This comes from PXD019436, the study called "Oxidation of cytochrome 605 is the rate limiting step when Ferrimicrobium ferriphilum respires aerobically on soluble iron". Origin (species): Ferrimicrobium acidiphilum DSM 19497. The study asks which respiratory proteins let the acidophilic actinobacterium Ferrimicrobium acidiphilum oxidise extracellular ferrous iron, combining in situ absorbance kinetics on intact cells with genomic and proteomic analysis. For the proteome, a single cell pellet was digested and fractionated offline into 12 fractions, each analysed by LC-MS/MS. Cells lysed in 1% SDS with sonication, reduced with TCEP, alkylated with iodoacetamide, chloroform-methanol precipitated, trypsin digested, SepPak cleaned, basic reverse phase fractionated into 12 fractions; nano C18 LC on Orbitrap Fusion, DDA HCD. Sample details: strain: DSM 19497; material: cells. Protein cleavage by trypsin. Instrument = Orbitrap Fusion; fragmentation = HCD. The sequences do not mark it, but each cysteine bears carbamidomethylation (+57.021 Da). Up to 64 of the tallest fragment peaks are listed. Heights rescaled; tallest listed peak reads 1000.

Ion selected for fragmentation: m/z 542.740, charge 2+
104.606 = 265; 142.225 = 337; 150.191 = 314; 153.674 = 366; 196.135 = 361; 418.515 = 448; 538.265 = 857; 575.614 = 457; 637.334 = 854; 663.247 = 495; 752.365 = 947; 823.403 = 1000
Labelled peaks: 538.27 = y4 | 637.33 = y5 +V | 752.37 = y6 +D | 823.40 = y7 +A
Proposed peptide: GGM[Oxidation]ADVYEAR
Estimated confidence: 90%
Calculated mass: 1083.4655 Da
Explained intensity: 55%
Backbone bonds with an ion: 4 of 9
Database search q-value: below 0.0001
From protein: non-specific serine/threonine protein kinase (pknB1, A0A0D8FTE6)
Precursor neutral mass: 1083.465 Da
Residues whose order the peaks leave open: G1-M3, Y7-R10